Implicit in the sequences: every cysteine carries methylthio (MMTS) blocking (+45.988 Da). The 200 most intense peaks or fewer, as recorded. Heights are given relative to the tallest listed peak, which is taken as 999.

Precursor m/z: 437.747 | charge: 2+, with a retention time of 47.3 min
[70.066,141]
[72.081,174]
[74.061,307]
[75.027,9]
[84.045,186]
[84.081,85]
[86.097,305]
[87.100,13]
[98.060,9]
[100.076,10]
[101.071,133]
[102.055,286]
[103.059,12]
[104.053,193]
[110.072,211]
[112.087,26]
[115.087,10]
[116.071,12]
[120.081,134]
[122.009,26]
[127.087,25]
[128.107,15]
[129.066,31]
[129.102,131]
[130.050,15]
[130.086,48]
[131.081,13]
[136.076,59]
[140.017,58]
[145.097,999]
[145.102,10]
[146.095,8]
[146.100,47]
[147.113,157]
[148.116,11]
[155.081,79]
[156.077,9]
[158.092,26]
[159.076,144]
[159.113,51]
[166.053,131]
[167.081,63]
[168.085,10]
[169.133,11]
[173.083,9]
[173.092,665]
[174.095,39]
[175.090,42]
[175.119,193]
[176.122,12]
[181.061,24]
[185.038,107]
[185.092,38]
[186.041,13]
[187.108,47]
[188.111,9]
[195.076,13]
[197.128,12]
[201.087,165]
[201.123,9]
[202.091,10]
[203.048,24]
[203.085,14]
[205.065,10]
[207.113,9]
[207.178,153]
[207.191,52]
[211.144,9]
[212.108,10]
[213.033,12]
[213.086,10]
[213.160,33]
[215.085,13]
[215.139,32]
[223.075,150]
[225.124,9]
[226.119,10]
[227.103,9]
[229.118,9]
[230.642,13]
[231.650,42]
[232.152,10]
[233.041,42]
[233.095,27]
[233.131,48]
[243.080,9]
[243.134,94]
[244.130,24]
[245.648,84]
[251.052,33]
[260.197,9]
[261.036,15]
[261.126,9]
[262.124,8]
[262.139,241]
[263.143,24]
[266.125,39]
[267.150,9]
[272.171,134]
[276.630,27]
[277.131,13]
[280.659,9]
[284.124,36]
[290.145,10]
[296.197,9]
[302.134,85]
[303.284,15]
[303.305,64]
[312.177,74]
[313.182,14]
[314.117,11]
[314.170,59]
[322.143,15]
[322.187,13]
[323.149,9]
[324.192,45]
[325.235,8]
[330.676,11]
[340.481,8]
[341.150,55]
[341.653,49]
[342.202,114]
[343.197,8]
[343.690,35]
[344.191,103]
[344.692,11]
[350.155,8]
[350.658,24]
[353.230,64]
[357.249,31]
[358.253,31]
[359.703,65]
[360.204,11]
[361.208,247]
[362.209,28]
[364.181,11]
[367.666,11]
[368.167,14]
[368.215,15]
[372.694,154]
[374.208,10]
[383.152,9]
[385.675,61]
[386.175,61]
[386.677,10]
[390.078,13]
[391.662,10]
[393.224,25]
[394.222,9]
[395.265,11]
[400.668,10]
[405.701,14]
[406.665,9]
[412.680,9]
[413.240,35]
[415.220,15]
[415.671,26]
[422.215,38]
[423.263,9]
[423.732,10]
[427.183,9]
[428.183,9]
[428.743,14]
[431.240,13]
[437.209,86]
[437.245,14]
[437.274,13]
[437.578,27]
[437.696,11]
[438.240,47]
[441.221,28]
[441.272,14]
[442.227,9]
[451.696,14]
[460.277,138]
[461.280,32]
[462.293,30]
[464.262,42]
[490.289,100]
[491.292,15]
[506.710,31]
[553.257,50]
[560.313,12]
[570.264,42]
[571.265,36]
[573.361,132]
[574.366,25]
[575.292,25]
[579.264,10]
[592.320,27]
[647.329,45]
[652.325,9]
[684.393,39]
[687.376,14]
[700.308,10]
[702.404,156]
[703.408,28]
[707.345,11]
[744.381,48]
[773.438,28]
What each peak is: immonium V 72.081; a1 74.061; immonium E-H2O 84.045; immonium K-NH3 84.081; immonium L/I 86.097; immonium L/I+i 87.100; immonium E 102.055; immonium E+i 103.059; y1-H2O 129.102; y1-NH3 130.086; a2 145.097; a2+i 146.100; y1 147.113; y1+i 148.116; b2-H2O 155.081; b2 173.092; b2+i 174.095; int AE 201.087; int AE+i 202.091; int LV 213.160; int EL-CO 215.139; int EL-H2O 225.124; y4²⁺ 230.642; int EL 243.134; y2-H2O 244.130; y2 262.139; y2+i 263.143; b3-H2O 284.124; b3 302.134; int AEL 314.170; int ELV-H2O 324.192; int ELV 342.202; y3-H2O 343.197; y3 361.208; y3+i 362.209; int AELV 413.240; b4 415.220; prec-H2O²⁺ 428.743; int ELVV 441.272; y4 460.277; y4+i 461.280; y5 573.361; y5+i 574.366; y6-H2O 684.393; y6 702.404; y6+i 703.408; y7 773.438
Sequence: TAELVVDK
Probability: 99%
Other possibilities: -
PTMs: none | Chemical formula: C38H67N9O14 | Calculated monoisotopic mass: 873.4807 Da | Explained intensity: 51% | Bonds covered: 7 of 7 | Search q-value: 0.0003 | Protein: Pre-mRNA-splicing factor 38A (Prpf38a, Q4FK66) | Position in protein: 43-50 | Cleavage: one end was not made by the enzyme

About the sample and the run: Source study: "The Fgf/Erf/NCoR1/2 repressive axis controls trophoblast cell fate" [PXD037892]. The sample was sourced from Mus musculus. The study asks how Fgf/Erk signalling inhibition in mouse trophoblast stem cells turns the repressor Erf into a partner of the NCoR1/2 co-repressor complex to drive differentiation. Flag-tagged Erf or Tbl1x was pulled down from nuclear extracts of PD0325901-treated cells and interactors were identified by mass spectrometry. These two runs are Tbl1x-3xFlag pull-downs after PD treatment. Enzyme used for proteolysis: trypsin. Fragmentation method: HCD.